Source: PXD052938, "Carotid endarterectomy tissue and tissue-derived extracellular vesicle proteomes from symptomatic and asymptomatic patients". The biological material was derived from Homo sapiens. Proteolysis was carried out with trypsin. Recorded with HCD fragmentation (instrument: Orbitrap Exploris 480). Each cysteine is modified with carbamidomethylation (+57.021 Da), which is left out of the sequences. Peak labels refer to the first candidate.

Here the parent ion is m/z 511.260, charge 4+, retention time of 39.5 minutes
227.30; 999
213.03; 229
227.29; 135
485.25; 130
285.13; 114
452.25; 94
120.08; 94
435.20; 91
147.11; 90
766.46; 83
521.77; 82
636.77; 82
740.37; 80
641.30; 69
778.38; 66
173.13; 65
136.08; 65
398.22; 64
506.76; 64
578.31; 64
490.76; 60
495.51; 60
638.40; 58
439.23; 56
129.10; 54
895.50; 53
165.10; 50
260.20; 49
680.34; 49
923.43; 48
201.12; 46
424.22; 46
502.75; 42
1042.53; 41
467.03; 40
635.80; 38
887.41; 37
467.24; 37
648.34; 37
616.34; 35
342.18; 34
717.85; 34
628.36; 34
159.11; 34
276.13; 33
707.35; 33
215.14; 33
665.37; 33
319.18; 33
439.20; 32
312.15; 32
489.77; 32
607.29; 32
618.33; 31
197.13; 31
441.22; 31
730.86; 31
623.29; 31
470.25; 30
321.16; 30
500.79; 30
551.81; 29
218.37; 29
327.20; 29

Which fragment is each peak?
147.11: y1 +K
260.20: y2 +I
638.40: y5 +QLH
766.46: y7 +GA
895.50: y8 +E
1042.53: y9 +M(ox)
521.77: y9^2
578.31: y10^2 +I
680.34: y12^2 +GM(ox)
730.86: y13^2 +T
285.13: b2 +FH
398.22: b3 +I
485.25: b4 +S
342.18: b6^2 +PT
740.37: b7 +G
887.41: b8 +M(ox)
129.10: y1-H2O
489.77: y9-CH4SO^2
648.34: y12-CH4SO^2
467.24: b4-H2O
435.20: b8-H2O^2
506.76: p-H2O^4
120.08: imm F

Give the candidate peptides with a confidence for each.
FHISPTGM(ox)IM(ox)EGAQLHIK
How sure: 0.99

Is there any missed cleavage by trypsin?
No.

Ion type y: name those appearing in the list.
y1, y2, y5, y7, y8, y9, y10, y12 and y13.